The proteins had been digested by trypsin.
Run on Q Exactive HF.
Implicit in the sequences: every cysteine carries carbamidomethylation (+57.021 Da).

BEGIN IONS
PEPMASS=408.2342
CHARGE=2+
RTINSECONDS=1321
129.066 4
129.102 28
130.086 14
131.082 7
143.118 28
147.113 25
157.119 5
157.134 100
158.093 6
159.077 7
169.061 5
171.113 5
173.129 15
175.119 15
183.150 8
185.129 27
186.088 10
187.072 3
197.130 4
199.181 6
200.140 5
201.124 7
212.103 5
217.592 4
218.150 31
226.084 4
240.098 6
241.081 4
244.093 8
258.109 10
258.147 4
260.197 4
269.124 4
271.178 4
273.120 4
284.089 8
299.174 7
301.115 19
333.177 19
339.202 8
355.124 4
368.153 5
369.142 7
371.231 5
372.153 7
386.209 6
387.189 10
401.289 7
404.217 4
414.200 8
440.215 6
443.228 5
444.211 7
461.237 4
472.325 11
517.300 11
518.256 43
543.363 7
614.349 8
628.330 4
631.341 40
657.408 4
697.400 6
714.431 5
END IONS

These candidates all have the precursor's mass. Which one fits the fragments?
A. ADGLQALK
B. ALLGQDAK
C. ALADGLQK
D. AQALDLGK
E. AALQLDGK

Final answer: B, ALLGQDAK. A count of matched b and y ions gives 4 for A, 7 for B, 3 for C, 1 for D and 1 for E.

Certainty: 99%
Peak identities:
129.102  y1-18
130.086  y1-17
143.118  LG-28 internal
147.113  y1
157.134  a2
158.093  GQ-28 internal
159.077  DA-28 internal
171.113  LG internal
185.129  b2
186.088  GQ internal
187.072  DA internal
200.140  y2-18
201.124  y2-17
218.150  y2
244.093  QD internal
299.174  LGQ internal
301.115  GQD internal
333.177  y3
372.153  GQDA internal
414.200  LGQD internal
443.228  y4-18
444.211  y4-17
461.237  y4
518.256  y5
631.341  y6